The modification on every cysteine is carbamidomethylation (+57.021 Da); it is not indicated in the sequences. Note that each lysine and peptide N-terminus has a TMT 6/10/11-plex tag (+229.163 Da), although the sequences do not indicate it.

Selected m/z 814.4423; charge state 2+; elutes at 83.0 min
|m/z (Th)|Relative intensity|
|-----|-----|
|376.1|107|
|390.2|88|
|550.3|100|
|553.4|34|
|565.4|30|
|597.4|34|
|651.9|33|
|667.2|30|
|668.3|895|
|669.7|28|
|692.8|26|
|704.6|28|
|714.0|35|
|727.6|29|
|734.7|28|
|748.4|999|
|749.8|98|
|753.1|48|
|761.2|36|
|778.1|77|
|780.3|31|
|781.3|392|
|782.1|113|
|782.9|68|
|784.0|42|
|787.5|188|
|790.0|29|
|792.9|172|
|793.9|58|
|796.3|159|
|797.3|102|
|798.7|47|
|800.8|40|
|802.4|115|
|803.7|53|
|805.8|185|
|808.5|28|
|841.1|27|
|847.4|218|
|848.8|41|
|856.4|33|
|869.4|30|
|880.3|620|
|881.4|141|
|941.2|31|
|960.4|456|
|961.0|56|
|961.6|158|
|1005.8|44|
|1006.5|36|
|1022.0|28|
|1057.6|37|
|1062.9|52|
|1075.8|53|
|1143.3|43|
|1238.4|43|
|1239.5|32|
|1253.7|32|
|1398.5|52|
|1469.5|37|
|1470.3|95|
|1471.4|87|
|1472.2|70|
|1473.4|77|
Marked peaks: y1 +K at 376.1, y3 +SS at 550.3, y5 +PT at 748.4, y6 +V at 847.4, y7 +I at 960.4, b1 +C at 390.2, b3 +YD at 668.3, b4 +I at 781.3, b5 +V at 880.3, y8-H2O at 1057.6, b4 13C at 782.1, b5 13C at 881.4
Candidate sequences:
  CYDIVPTSSK (99%)
Elemental formula: C66[13C]8H120N14[15N]2O22S | Mass error: +0.5 ppm | Explained intensity: 58% | Bonds covered: 6 of 9 | Residues whose order the peaks leave open: Y2-D3, P6-T7

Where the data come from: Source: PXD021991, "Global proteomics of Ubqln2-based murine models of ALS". Species in the dataset: Homo sapiens and Mus musculus. Experimental condition: material: hippocampus; tmt channels: Ubqln2 knockout and wild type littermates mixed; method: TMT10-plex SPS-MS3, Orbitrap Fusion; fraction: 7. Protein digestion was performed with trypsin. Precursor fragmentation: CID. Fragment masses are of low resolution, good to about 0.5 m/z.